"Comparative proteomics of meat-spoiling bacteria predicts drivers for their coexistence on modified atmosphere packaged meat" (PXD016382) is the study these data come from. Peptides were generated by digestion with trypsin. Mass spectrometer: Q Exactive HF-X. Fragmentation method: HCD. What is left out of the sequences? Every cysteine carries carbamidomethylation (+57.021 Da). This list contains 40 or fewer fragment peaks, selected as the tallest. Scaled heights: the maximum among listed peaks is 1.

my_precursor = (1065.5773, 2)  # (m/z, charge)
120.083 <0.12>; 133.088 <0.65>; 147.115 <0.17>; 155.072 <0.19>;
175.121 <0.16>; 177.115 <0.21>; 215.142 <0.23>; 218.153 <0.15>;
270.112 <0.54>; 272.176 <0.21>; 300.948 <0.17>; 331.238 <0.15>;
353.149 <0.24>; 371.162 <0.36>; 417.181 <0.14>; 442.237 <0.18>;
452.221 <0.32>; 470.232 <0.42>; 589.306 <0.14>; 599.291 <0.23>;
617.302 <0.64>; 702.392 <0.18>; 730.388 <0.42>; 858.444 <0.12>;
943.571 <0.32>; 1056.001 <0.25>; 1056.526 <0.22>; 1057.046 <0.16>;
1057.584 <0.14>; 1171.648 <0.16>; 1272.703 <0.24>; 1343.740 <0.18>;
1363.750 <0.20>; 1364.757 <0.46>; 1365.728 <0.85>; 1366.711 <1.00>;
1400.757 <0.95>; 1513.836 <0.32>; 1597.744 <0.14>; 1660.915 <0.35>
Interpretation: PGDTVFIGATNNPATETLLAK (99%)
Modifications: none | Formula: C94H152N24O32 | Theoretical neutral mass: 2129.1004 Da | Error: +18.6 ppm | Explained intensity: 55% | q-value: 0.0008 | Protein: Ribonuclease J (rnjB, A0A1D2KR52) | Residues: 326-346 | Organism: Brochothrix thermosphacta | Precursor neutral mass: 2129.140 Da | Order taken from the database: P1-D3, N11-L18
Fragment matches:
120.083 <0.12> imm. F; 133.088 <0.65> ?; 147.115 <0.17> y1; 155.072 <0.19> ?;
175.121 <0.16> ?; 177.115 <0.21> ?; 215.142 <0.23> TL internal; 218.153 <0.15> y2;
270.112 <0.54> b3; 272.176 <0.21> ?; 300.948 <0.17> ?; 331.238 <0.15> y3;
353.149 <0.24> b4-H2O; 371.162 <0.36> b4; 417.181 <0.14> ?; 442.237 <0.18> a5;
452.221 <0.32> b5-H2O; 470.232 <0.42> b5; 589.306 <0.14> a6; 599.291 <0.23> b6-H2O;
617.302 <0.64> b6; 702.392 <0.18> a7; 730.388 <0.42> b7; 858.444 <0.12> b9;
943.571 <0.32> ?; 1056.001 <0.25> ?; 1056.526 <0.22> ?; 1057.046 <0.16> ?;
1057.584 <0.14> ?; 1171.648 <0.16> y11; 1272.703 <0.24> y12; 1343.740 <0.18> y13;
1363.750 <0.20> ?; 1364.757 <0.46> ?; 1365.728 <0.85> ?; 1366.711 <1.00> ?;
1400.757 <0.95> y14; 1513.836 <0.32> y15; 1597.744 <0.14> ?; 1660.915 <0.35> y16